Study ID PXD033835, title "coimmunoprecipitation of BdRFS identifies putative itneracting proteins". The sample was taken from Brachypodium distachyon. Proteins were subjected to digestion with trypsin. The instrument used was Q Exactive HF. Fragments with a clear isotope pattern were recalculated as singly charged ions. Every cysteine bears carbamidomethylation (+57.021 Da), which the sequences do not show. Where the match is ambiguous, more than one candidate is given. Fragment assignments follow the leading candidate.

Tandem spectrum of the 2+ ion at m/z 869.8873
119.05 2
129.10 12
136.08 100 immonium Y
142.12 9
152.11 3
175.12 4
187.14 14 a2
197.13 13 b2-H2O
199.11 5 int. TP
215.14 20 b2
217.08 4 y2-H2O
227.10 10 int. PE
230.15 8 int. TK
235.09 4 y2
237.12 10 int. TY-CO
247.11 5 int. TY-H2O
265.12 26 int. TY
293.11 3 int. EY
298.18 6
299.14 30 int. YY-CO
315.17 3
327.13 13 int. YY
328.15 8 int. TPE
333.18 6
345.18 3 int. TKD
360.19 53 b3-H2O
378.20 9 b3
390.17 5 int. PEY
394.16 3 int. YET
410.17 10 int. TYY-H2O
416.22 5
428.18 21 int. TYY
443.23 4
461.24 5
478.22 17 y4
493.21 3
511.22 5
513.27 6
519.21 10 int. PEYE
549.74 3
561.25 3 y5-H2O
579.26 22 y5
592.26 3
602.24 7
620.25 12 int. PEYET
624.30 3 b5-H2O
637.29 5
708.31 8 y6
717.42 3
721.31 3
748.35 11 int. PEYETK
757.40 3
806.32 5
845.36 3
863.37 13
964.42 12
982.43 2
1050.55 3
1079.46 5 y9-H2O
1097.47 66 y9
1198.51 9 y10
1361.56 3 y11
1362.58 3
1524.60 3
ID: LTYYTPEYETKDTD - firm, 99%
Modified residues: none
Chemical formula: C78H111N15O30
Monoisotopic mass: 1737.7621 Da
Precursor mass error: -1.2 ppm
Bond coverage: 8 of 13
Peptide ends: one end was not made by the enzyme